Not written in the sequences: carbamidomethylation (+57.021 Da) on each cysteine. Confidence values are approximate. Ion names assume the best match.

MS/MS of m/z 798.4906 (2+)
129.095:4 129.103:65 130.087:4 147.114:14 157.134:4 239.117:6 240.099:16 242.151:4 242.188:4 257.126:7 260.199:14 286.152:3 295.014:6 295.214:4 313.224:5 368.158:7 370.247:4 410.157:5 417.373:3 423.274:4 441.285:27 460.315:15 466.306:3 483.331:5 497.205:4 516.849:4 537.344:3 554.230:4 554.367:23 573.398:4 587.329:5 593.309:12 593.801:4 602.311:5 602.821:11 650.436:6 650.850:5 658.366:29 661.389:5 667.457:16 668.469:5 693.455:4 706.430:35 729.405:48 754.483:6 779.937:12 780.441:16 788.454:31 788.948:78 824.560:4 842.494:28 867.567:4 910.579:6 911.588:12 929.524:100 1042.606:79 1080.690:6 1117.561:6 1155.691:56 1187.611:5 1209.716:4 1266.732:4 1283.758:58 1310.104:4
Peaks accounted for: y5+ (587.329), y6+ +A (658.366), y7+ +A (729.405), y8+ +L (842.494), y9+ +S (929.524), y10+ +L (1042.606), y11+ +L (1155.691), y12+ +Q (1283.758), y13++ +K (706.430), b3+ +ALK (313.224), b4+ +Q (441.285), b5+ +L (554.367), b6+ +L (667.457), b7+ +S (754.483), b8+ +L (867.567), y2-NH3+ (286.152), y12-NH3+ (1266.732), b3-H2O+ (295.214), b4-H2O+ (423.274), b5-NH3+ (537.344), b6-NH3+ (650.436), a2+ (157.134), int(QL) (242.151), int(LK) (242.188), int(AAN) (257.126), int(LKQ) (370.247), int(LKQL) (483.331)
Top hit: ALKQLLSLAANGIQR - 0.99
Elemental formula: C70H126N22O20 | Calculated mass: 1594.9519 Da | Mass error: +9.3 ppm | Share of listed intensity explained: 58% | Bond coverage: 9 of 14 | Species: Homo sapiens | Precursor neutral mass: 1594.967 Da

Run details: The sample was prepared from Homo sapiens. Cleavage enzyme: trypsin. Fragmented using HCD.